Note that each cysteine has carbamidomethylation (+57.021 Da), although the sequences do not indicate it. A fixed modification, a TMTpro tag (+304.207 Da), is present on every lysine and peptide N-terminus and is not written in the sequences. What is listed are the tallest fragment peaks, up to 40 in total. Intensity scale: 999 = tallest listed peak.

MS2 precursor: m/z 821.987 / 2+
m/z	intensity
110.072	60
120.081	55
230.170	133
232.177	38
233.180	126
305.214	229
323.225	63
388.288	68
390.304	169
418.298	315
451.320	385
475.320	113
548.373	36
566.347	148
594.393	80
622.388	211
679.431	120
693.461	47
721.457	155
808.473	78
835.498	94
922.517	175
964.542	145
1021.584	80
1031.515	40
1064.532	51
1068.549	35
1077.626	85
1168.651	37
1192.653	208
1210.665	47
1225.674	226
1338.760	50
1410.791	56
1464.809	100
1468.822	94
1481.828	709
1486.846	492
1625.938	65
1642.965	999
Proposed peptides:
1) IGFVNELDK (prob. 99%)
Modified residues: only the fixed ones | Calculated monoisotopic mass: 1641.9587 Da | Share of listed intensity explained: 65% | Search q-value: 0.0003 | Taxon: Python bivittatus | Precursor neutral mass: 1641.959 Da | Order not fixed by the main ion series: none
Identified fragments:
| m/z | ion |
|---|---|
| 120.08 | imm. F |
| 305.21 | intact tag |
| 390.30 | a1 |
| 418.30 | b1 |
| 451.32 | y1 |
| 475.32 | b2 |
| 566.35 | y2 |
| 594.39 | a3 |
| 622.39 | b3 |
| 679.43 | y3 |
| 693.46 | a4 |
| 721.46 | b4 |
| 808.47 | y4 |
| 835.50 | b5 |
| 922.52 | y5 |
| 964.54 | b6 |
| 1021.58 | y6 |
| 1077.63 | b7 |
| 1168.65 | y7 |
| 1192.65 | b8 |
| 1225.67 | y8 |
| 1642.97 | precursor |

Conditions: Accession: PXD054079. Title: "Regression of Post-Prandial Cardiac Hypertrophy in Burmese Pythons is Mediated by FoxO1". Material from Python bivittatus was analysed. Experimental condition: material: heart ventricle tissue; mixed: pooled feeding timepoints (TMT multiplex). Enzyme: trypsin. The experiment used Q Exactive HF-X as its mass spectrometer. Fragments with a clear isotope pattern were recalculated as singly charged ions.